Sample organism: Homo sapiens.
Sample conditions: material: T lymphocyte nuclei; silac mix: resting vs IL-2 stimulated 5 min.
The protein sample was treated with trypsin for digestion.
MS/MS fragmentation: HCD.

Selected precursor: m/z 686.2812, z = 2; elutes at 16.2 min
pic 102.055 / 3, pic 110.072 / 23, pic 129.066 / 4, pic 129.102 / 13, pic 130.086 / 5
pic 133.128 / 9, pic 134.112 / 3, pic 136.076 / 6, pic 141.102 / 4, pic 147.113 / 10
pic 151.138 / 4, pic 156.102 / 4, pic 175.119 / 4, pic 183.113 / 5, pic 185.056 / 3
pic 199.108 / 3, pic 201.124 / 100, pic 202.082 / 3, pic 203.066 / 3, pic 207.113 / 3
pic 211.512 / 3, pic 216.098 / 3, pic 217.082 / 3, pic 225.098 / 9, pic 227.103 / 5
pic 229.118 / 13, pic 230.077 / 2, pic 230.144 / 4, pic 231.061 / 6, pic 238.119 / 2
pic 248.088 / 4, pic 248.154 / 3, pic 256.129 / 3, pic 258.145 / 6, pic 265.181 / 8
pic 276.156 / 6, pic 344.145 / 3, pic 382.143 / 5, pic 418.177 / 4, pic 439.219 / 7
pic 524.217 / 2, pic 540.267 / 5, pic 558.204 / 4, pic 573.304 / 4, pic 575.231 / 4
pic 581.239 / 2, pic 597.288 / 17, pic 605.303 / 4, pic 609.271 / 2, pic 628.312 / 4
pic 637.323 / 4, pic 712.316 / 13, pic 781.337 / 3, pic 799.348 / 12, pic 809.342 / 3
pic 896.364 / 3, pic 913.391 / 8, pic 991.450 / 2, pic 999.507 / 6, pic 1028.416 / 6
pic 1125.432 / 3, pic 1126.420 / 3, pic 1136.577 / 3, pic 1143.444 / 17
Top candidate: DIDDNSN[Deamidated]GTYEK
Posterior probability: 99%
Mods: deamidation on N7
Formula: C55H82N14O27
Monoisotopic mass: 1370.5474 Da
Precursor error: +0.3 ppm
Protein's organism: Homo sapiens
Residues whose order the peaks leave open: D1-I2
Marked peaks:
102.055	immonium E
129.102	y1-H2O
130.086	y1-NH3
136.076	immonium Y
147.113	y1
185.056	int(SN[Deamidated]-H2O)
201.124	a2
202.082	int(NS)
203.066	int(SN[Deamidated])
229.118	b2
230.077	int(DN)
231.061	int(DD)
258.145	y2-H2O
276.156	y2
344.145	b3
439.219	y3
540.267	y4
597.288	y5
712.316	y6
781.337	y7-H2O
799.348	y7
896.364	y8-NH3
913.391	y8
1028.416	y9
1125.432	y10-H2O
1126.420	y10-NH3
1143.444	y10